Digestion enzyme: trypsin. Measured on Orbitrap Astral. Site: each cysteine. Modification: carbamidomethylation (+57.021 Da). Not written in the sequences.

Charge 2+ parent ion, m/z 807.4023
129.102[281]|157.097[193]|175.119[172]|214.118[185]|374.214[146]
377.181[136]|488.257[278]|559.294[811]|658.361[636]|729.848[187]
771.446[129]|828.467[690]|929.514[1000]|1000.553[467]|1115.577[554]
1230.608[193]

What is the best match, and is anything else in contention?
{"GVGNGNDATGLVANAQR": "secure, 99%"}

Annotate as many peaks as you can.
a2 129.102, b2 157.097, y1 175.119, b3 214.118, y3 374.214, y4 488.257, y5 559.294, y6 658.361, y7 771.446, y8 828.467, y9 929.514, y10 1000.553, y11 1115.577